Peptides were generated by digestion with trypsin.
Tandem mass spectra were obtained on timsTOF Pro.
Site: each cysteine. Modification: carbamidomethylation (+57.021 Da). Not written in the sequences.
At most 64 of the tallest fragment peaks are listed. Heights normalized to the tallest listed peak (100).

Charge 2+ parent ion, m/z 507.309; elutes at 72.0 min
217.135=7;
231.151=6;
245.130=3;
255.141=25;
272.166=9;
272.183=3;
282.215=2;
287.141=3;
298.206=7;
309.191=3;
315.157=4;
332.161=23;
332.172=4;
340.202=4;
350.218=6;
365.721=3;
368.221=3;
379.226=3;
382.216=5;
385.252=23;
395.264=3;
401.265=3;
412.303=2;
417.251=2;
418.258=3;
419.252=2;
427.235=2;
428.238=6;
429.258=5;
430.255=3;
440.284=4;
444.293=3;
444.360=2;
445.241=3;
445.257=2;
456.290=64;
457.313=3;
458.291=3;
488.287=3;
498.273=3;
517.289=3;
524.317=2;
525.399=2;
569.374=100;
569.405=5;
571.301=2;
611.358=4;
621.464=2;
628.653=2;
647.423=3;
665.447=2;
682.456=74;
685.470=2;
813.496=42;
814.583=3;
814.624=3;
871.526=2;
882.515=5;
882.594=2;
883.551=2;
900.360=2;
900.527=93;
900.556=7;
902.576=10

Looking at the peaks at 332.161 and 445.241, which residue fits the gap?
The difference is 113.080, which corresponds to leucine or isoleucine (L/I), residue mass 113.084.

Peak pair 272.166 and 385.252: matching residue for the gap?
The gap equals 113.086 and corresponds to leucine or isoleucine (L/I), which has a residue mass of 113.084.

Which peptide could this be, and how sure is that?
ISMLIALPR, firm

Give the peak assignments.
{"217.135": "internal-ML-CO", "245.130": "internal-ML", "255.141": "y2-NH3", "272.166": "y2", "332.161": "b3", "385.252": "y3", "395.264": "internal-IALP", "417.251": "a4", "427.235": "b4-H2O", "445.241": "b4", "456.290": "y4", "569.374": "y5", "611.358": "b6-H2O", "682.456": "y6", "813.496": "y7", "882.515": "y8-H2O", "900.527": "y8"}